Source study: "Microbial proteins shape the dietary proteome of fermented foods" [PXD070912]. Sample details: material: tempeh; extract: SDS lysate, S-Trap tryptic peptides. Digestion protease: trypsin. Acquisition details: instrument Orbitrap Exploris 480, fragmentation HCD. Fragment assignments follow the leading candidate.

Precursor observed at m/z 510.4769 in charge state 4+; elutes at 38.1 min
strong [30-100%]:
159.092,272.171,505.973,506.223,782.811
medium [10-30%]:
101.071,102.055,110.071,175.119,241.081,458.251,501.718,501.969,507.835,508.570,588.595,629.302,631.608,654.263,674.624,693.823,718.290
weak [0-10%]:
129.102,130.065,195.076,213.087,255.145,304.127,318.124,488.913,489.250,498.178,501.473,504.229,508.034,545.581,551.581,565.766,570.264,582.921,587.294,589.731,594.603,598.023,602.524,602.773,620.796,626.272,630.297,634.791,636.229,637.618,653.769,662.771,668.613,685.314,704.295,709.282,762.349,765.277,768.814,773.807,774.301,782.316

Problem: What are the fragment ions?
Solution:
y1 175.119
y2 272.171
y3 458.251
y4 587.294
y9(2+) 629.302
y10(2+) 693.823
y11(2+) 762.349
y11(3+) 508.570
y12(3+) 551.581
y13(3+) 594.603
y14(3+) 637.618
b10(2+) 662.771
y2-NH3 255.145
y4-NH3 570.264
y9-NH3(2+) 620.796
y10-NH3(2+) 685.314
b2-NH3 241.081
b4-H2O 498.178
b5-NH3 636.229
b5-H2O(2+) 318.124
b6-NH3 765.277
b10-H2O(2+) 653.769
b10-NH3(2+) 654.263
b11-NH3(2+) 718.290
b12-H2O(2+) 782.316
b12-NH3(2+) 782.811
a1 101.071
parent-H2O(4+) 505.973
parent-NH3(4+) 506.223
Imm-E 102.055
Imm-H 110.071
Imm-W 159.092

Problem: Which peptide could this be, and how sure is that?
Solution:
- QEEEHEQREEQEWPR: secure

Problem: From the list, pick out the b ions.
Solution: b10.

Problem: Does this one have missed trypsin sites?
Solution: 1; cleavage was missed after R8.

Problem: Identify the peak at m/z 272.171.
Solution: What appears at m/z 272.171 is y2, namely the last 2 residues (PR), charge 1+.

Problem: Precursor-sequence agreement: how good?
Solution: Since the calculated m/z is 510.4767, the error works out to +0.4 ppm.